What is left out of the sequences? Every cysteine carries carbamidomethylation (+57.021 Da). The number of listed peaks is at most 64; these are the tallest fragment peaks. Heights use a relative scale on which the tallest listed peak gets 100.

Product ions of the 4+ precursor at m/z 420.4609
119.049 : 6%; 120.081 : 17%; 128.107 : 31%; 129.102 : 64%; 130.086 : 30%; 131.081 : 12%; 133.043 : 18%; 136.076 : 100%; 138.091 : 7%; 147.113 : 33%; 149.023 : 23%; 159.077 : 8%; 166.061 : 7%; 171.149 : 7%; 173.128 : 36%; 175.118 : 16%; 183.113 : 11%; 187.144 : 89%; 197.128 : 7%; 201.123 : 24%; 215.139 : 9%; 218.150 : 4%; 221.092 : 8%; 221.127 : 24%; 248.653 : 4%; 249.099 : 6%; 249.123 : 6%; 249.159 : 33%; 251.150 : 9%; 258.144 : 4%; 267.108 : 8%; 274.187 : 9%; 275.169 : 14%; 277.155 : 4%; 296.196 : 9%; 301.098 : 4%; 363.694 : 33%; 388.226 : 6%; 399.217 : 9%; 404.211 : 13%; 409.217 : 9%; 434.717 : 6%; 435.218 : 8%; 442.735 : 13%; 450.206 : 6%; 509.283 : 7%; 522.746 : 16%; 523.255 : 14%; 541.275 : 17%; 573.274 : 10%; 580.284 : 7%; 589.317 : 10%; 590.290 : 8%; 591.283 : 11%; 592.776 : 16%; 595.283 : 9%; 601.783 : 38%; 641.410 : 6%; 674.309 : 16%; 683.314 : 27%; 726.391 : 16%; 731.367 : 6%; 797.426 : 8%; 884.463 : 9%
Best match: VTLYGTCSAGKHEGAK 99%
Precursor error: +0.0 ppm
Matched intensity: 75%
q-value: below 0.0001
Order not fixed by the main ion series: V1-T2, G10-K11
Ion assignments:
| m/z | ion |
|---|---|
| 129.10 | y1-H2O |
| 130.09 | y1-NH3 |
| 131.08 | int(GT-CO) |
| 133.04 | imm(C(cam)) |
| 136.08 | imm(Y) |
| 138.09 | y3++ |
| 147.11 | y1 |
| 159.08 | int(GT) |
| 173.13 | a2 |
| 183.11 | b2-H2O |
| 187.14 | int(TL-CO) |
| 197.13 | int(TL-H2O) |
| 201.12 | b2 |
| 215.14 | int(TL) |
| 218.15 | y2 |
| 221.09 | int(YG) |
| 249.10 | int(HE-H2O) |
| 249.16 | int(LY-CO) |
| 258.14 | y3-NH3 |
| 267.11 | int(HE) |
| 275.17 | y3 |
| 277.16 | int(LY) |
| 296.20 | b3-H2O |
| 363.69 | y7++ |
| 399.22 | y8++ |
| 404.21 | y4 |
| 442.74 | y9++ |
| 522.75 | y10++ |
| 523.26 | y5-H2O |
| 541.28 | y5 |
| 573.27 | y11++ |
| 592.78 | y12-H2O++ |
| 601.78 | y12++ |
| 674.31 | y13-H2O++ |
| 683.31 | y13++ |
| 726.39 | y7 |
| 797.43 | y8 |
| 884.46 | y9 |

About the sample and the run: Species of origin: Trichoplax sp. H2. Recorded for this sample: material: whole animals. Protease for the digest: trypsin. Peptides were fragmented with HCD and the spectra were recorded on Q Exactive.